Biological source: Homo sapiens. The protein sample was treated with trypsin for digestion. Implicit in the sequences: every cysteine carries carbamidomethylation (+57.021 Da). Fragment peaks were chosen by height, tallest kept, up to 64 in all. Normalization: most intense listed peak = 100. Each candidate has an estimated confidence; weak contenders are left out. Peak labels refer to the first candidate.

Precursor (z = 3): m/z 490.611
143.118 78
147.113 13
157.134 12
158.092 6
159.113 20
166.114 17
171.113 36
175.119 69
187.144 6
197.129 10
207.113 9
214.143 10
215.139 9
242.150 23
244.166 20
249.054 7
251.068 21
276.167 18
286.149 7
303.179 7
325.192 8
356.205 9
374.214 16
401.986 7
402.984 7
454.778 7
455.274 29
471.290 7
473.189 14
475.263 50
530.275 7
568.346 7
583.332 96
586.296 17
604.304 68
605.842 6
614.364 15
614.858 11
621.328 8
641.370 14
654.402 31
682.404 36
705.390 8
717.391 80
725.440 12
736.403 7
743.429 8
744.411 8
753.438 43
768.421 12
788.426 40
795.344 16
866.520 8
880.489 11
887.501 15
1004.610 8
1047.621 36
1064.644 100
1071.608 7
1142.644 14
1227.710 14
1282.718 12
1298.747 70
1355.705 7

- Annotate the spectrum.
  175.12 y1 +R, 303.18 y2 +Q, 374.21 y3 +A, 475.26 y4 +T, 604.30 y5 +E, 717.39 y6 +L, 788.43 y7 +A, 887.50 y8 +V, 356.21 b3 +ARQ, 455.27 b4 +V, 583.33 b5 +Q, 682.40 b6 +V, 753.44 b7 +A, 866.52 b8 +L, 158.09 y1-17, 286.15 y2-17, 586.30 y5-18, 736.40 b7-17, 654.40 a6, 725.44 a7, 143.12 int VA-28, 171.11 int VA

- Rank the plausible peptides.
  ARQVQVALETAQR
Estimated confidence: 0.99
Competing matches: none in contention

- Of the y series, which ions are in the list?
  y1, y2, y3, y4, y5, y6, y7 and y8.